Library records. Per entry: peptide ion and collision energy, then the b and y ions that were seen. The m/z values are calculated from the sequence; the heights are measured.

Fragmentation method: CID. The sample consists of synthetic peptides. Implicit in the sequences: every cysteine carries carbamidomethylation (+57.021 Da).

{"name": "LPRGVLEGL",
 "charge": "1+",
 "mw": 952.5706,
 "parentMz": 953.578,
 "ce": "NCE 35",
 "mz": [367.245, 523.335, 587.340, 636.419, 743.441, 765.462, 822.483, 840.494],
 "intensity": [9, 5, 1, 14, 88, 100, 18, 88],
 "annotation": ["b3", "b5", "y6", "b6", "y7", "b7", "b8", "y8"]}

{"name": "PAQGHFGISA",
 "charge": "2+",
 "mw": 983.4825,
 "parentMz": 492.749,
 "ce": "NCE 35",
 "mz": [169.097, 177.087, 290.171, 297.156, 319.656, 347.193, 348.167, 354.177, 404.709, 408.704, 448.225, 631.320, 638.305, 688.341, 695.326, 808.410, 816.400, 887.437, 895.442],
 "intensity": [12, 29, 4, 16, 2, 5, 18, 2, 65, 4, 100, 6, 21, 21, 19, 65, 25, 11, 3],
 "annotation": ["b2", "y2", "y3", "b3", "b6^2", "y4", "b7^2", "b4", "b8^2", "y8^2", "b9^2", "y6", "b6", "y7", "b7", "b8", "y8", "y9", "b9"]}

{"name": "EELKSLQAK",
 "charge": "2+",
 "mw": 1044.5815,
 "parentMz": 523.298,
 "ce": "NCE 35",
 "mz": [147.113, 218.150, 230.150, 250.639, 259.092, 273.666, 294.155, 337.713, 346.208, 350.697, 372.177, 394.255, 414.727, 450.245, 458.777, 459.293, 500.271, 546.325, 587.304, 674.420, 700.388, 787.504, 828.446, 899.483, 916.546],
 "intensity": [1, 2, 1, 1, 34, 1, 2, 13, 26, 2, 9, 59, 5, 25, 40, 16, 15, 3, 35, 100, 5, 82, 2, 24, 5],
 "annotation": ["y1", "y2", "y4^2", "b4^2", "b2", "y5^2", "b5^2", "y6^2", "y3", "b6^2", "b3", "y7^2", "b7^2", "b8^2", "y8^2", "y4", "b4", "y5", "b5", "y6", "b6", "y7", "b7", "b8", "y8"]}

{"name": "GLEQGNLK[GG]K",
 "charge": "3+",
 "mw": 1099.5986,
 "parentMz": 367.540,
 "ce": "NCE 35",
 "mz": [147.113, 171.113, 251.671, 300.155, 308.692, 337.203, 389.251, 401.233, 428.214, 465.754, 477.754, 485.235, 502.335, 522.296, 599.278, 673.399],
 "intensity": [3, 27, 2, 5, 2, 11, 5, 15, 5, 100, 1, 2, 3, 2, 1, 3],
 "annotation": ["y1", "b2", "y3^2", "b3", "y4^2", "y5^2", "y2", "y6^2", "b4", "y7^2", "b8^2", "b5", "y3", "y8^2", "b6", "y5"]}

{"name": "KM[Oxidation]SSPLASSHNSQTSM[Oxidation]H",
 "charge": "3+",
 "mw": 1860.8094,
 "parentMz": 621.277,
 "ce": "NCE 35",
 "mz": [390.144, 479.196, 491.192, 521.753, 522.712, 547.254, 566.228, 578.774, 660.339, 686.320, 706.282, 706.815, 731.376, 736.844, 750.331, 780.360, 793.847, 818.408, 820.325, 853.877, 867.365, 905.440, 957.384, 1044.416],
 "intensity": [7, 11, 11, 11, 11, 7, 7, 68, 7, 11, 32, 18, 11, 7, 11, 11, 43, 7, 25, 61, 100, 7, 7, 4],
 "annotation": ["y3", "y8^2", "y4", "b10^2", "y9^2", "b5", "y10^2", "b11^2", "b6", "b13^2", "y6", "y13^2", "b7", "b14^2", "y14^2", "b15^2", "y15^2", "b8", "y7", "b16^2", "y16^2", "b9", "y8", "y9"]}

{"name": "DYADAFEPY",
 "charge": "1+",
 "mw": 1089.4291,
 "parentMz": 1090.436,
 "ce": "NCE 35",
 "mz": [408.177, 465.162, 536.199, 626.282, 683.267, 741.309, 812.310, 909.362],
 "intensity": [1, 1, 3, 3, 9, 3, 100, 2],
 "annotation": ["y3", "b4", "b5", "y5", "b6", "y6", "b7", "b8"]}

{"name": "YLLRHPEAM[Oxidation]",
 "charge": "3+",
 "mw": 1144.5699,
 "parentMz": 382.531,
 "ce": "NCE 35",
 "mz": [166.053, 277.155, 342.203, 435.219, 455.251, 490.769, 491.761],
 "intensity": [7, 4, 7, 11, 11, 100, 15],
 "annotation": ["y1", "b2", "b5^2", "y7^2", "b7^2", "b8^2", "y8^2"]}

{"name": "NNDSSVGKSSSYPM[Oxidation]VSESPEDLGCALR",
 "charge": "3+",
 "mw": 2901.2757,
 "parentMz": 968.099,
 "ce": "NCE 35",
 "mz": [344.120, 359.240, 431.152, 515.753, 518.184, 519.271, 532.236, 559.269, 576.292, 613.768, 617.253, 623.790, 662.294, 667.306, 674.274, 689.376, 735.812, 785.346, 790.358, 802.369, 804.403, 828.862, 838.885, 889.401, 893.383, 920.416, 933.446, 936.899, 976.433, 1007.448, 1030.499, 1049.947, 1050.964, 1063.465, 1107.461, 1115.012, 1117.531, 1143.522, 1164.003, 1192.513, 1226.528, 1236.573, 1246.573, 1272.529, 1280.089, 1308.047, 1333.605, 1337.602, 1364.589, 1432.674, 1569.685, 1676.762, 1785.760],
 "intensity": [5, 2, 2, 3, 2, 4, 1, 3, 12, 1, 2, 4, 1, 1, 1, 7, 4, 15, 1, 4, 8, 3, 100, 3, 14, 17, 5, 28, 3, 2, 46, 4, 5, 6, 4, 2, 29, 20, 11, 4, 45, 5, 8, 2, 6, 4, 17, 7, 8, 4, 2, 3, 1],
 "annotation": ["b3", "y3", "b4", "y9^2", "b5", "y4", "b11^2", "y10^2", "y5", "b12^2", "b6", "y11^2", "b13^2", "y12^2", "b7", "y6", "b14^2", "b15^2", "y14^2", "b8", "y7", "b16^2", "y15^2", "b9", "b17^2", "y16^2", "y8", "b18^2", "b10", "y18^2", "y9", "b20^2", "y19^2", "b11", "b21^2", "y20^2", "y10", "y21^2", "b22^2", "b23^2", "b12", "y23^2", "y11", "b24^2", "y24^2", "b25^2", "y12", "y25^2", "b26^2", "y13", "b15", "y15", "b17"]}

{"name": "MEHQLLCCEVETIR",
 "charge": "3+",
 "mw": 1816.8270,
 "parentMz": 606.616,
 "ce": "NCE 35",
 "mz": [175.119, 199.578, 261.090, 263.608, 288.203, 309.184, 373.706, 376.692, 389.251, 398.149, 453.721, 456.707, 518.293, 526.208, 533.736, 536.722, 590.278, 601.244, 617.362, 639.292, 646.820, 650.778, 710.850, 715.299, 746.404, 752.376, 765.823, 822.365, 843.901, 906.435, 912.407, 1066.466, 1072.437, 1201.480],
 "intensity": [2, 2, 7, 5, 5, 5, 2, 7, 32, 5, 23, 20, 100, 11, 80, 27, 34, 5, 61, 20, 5, 34, 9, 16, 23, 70, 7, 7, 9, 39, 20, 11, 2, 7],
 "annotation": ["y1", "b3^2", "b2", "b4^2", "y2", "y5^2", "y6^2", "b6^2", "y3", "b3", "y7^2", "b7^2", "y4", "b4", "y8^2", "b8^2", "y9^2", "b9^2", "y5", "b5", "y10^2", "b10^2", "y11^2", "b11^2", "y6", "b6", "b12^2", "b13^2", "y13^2", "y7", "b7", "y8", "b8", "b9"]}

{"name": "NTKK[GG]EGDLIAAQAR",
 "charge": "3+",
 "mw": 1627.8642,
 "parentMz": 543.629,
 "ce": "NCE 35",
 "mz": [175.119, 216.098, 246.156, 315.190, 344.193, 371.732, 374.215, 386.701, 429.246, 444.215, 445.252, 457.756, 500.757, 516.289, 522.278, 557.299, 586.331, 592.817, 628.336, 629.373, 643.347, 692.365, 707.394, 715.373, 727.884, 742.457, 757.918, 772.395, 887.422, 914.505, 1000.506],
 "intensity": [2, 4, 2, 4, 4, 4, 10, 1, 2, 9, 36, 4, 28, 100, 8, 35, 2, 31, 7, 33, 2, 4, 9, 7, 2, 6, 4, 2, 3, 2, 3],
 "annotation": ["y1", "b2", "y2", "y6^2", "b3", "y7^2", "y3", "b6^2", "y8^2", "b7^2", "y4", "y9^2", "b8^2", "y5", "y10^2", "b9^2", "b4", "b10^2", "b11^2", "y6", "y11^2", "b12^2", "y12^2", "b5", "b13^2", "y7", "y13^2", "b6", "b7", "y9", "b8"]}